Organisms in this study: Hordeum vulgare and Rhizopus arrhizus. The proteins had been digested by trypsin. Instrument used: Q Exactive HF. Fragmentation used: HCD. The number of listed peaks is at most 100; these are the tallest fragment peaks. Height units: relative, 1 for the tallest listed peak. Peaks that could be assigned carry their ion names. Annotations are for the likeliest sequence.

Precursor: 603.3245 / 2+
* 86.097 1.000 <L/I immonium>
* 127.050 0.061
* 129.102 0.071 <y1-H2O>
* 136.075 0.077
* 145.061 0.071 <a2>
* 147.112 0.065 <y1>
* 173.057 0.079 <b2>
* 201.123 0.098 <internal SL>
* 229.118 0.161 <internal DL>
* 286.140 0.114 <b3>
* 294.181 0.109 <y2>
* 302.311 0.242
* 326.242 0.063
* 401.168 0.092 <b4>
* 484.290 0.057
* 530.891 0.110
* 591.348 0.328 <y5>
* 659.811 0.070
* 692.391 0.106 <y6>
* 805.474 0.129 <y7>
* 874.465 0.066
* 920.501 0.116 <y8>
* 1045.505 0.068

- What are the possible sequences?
  GDLDLTPSLFK
Probability correct: 99%
Runners-up: none found

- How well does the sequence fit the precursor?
  Error in ppm: +0.4 (calculated m/z 603.3243).

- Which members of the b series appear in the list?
  b2, b3 and b4.

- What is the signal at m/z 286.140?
  Peak m/z 286.140 -> b3: the first 3 residues (GDL), charge 1+.